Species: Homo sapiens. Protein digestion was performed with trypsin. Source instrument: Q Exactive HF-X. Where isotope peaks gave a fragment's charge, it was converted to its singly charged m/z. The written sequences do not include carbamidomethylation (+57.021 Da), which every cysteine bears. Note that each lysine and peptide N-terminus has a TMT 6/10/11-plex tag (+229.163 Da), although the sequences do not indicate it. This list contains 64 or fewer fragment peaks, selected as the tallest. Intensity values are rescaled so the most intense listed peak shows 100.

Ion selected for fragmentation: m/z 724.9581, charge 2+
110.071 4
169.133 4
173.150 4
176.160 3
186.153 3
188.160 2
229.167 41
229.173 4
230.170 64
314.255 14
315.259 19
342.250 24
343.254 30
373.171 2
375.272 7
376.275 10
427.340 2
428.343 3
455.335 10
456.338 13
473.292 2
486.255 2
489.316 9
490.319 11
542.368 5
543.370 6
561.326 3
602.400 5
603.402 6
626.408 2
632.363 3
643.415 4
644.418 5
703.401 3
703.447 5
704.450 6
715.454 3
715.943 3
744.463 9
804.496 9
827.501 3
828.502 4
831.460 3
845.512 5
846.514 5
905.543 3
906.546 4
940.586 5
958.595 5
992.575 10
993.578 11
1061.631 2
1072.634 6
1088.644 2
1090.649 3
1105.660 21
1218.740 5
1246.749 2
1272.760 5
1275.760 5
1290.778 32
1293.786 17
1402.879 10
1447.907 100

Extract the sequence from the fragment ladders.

The neutral mass calculated from the precursor m/z 724.9581 and charge 2+ is 1447.902 Da.

y series read C-terminus first; origin at water plus a proton (19.018):
y1 376.275: +357.257 = K(+229.16)
y2 490.319: +114.044 = N
y3 603.402: +113.083 = L/I
y4 704.450: +101.048 = T
y6 906.546: +202.096 = a gap that fits A + M, or T + T (order open)
y7 993.578: +87.032 = S
End of the y ladder to MH+: 455.33 = tentatively L/I + L/I, after taking off the terminal +229.16

Series: b; read from: N-terminus; start: a proton (1.007):
b1 343.254: +342.247 = L/I with the terminal +229.16
b2 456.338: +113.084 = L/I
b3 543.370: +87.032 = S
b4 644.418: +101.048 = T
b6 846.514: +202.096 = a gap that fits A + M, or T + T (order open)
The whole peptide (MH+ - H2O) lies 584.38 above the last b ion, matching residues not identified by this step

Between the cleavages of b 644.418 and y 704.450, by the precursor mass: 101.05 = T

We match the spectrum to IISTTTLNK, calculated mass 1447.902 Da. The ladders do not distinguish L from I.

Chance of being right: 0.99
Fragment annotation:
* 376.275 = y1 +K
* 490.319 = y2 +N
* 603.402 = y3 +L
* 704.450 = y4 +T
* 906.546 = y6 +TT
* 993.578 = y7 +S
* 343.254 = b1 +I
* 456.338 = b2 +I
* 543.370 = b3 +S
* 644.418 = b4 +T
* 846.514 = b6 +TT
* 473.292 = y2-NH3
* 1088.644 = y8-H2O
* 626.408 = b4-H2O
* 828.502 = b6-H2O
* 315.259 = a1
* 428.343 = a2
* 230.170 = whole tag